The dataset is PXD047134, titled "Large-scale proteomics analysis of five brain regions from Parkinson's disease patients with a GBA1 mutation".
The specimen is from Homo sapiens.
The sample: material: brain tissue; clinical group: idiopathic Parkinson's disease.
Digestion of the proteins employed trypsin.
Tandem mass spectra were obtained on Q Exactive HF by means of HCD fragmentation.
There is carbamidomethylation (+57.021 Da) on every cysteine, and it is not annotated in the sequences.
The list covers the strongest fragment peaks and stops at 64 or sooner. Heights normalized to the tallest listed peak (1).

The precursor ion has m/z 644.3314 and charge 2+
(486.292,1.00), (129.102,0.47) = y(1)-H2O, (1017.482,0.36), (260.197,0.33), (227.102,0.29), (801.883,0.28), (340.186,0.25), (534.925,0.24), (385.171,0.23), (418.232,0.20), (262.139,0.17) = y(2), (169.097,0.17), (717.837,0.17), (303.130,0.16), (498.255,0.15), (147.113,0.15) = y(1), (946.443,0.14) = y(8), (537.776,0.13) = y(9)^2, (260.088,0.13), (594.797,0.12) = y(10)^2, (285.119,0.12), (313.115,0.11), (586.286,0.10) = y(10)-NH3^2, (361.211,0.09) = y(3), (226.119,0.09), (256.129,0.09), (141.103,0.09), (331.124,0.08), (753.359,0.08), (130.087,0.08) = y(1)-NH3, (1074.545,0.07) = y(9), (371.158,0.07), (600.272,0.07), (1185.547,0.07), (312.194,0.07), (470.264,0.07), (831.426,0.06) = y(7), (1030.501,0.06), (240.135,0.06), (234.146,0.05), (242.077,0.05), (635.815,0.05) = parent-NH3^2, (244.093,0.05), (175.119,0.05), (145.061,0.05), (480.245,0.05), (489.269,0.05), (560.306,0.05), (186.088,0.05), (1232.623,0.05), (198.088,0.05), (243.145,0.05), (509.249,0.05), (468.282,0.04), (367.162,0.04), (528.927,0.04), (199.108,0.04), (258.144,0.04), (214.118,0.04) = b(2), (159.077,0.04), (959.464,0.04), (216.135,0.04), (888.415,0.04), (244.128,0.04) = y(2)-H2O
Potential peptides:
1) VNKDNNEIVDK (prob. 0.99)
Chemical formula: C53H90N16O21
Mass error: +1.2 ppm
Protein: Active breakpoint cluster region-related protein (ABR, Q12979)
Protein positions: 579-589
Species: Homo sapiens
Observed mass: 1286.648 Da
Order not shown by the fragments: N5-I8
Looks chimeric with: SDGAPASDSKPGSSEAAPSSK (3+), giving y(2) 234.146, b(3) 260.088, b(4) 331.124, y(4) 418.232, y(5) 489.269, y(6) 560.306, y(11) 1017.482